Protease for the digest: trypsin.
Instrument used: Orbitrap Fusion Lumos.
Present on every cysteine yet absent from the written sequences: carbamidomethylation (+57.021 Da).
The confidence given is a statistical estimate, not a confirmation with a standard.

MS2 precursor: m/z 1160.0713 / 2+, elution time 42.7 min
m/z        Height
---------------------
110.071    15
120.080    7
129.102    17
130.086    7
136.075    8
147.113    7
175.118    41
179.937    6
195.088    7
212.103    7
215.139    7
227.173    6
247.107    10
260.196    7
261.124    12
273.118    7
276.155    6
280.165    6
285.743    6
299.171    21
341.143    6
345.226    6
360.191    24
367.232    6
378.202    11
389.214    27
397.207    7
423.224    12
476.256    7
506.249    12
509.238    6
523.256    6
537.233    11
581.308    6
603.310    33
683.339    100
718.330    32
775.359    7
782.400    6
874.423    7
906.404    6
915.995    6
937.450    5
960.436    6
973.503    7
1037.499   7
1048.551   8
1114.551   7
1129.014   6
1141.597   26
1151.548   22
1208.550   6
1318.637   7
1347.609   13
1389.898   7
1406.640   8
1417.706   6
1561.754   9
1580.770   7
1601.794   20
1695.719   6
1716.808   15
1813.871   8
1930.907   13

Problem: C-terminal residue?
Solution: Arginine [R].

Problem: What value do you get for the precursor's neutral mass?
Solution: Computed: 2318.128 Da. Method: (m/z − 1.00728) × 2.

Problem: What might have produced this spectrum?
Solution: WYRPDNQCIIVVGDVDVDR
Match probability: 0.90

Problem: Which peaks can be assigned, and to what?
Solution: 175.118 is y(1) | 603.310 is b(4) | 718.330 is b(5) | 389.214 is y(3) | 1151.548 is p-NH3++ | 1601.794 is b(13) | 1716.808 is b(14) | 1930.907 is b(16) | 506.249 is b(3) | 136.075 is immonium Y | 1813.871 is y(16) | 874.423 is y(8) | 775.359 is y(7) | 273.118 is y(2)-NH3 | 973.503 is y(9) | 960.436 is b(7)

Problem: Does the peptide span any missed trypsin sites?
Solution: Missed sites: 0.

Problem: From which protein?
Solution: Probable zinc protease pqqL (PI172_0425, A0AAD1BGP7), residues 217 to 235 (other genes whose proteins hold it: 13).

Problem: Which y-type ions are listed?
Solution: y1, y3, y7, y8, y9 and y16.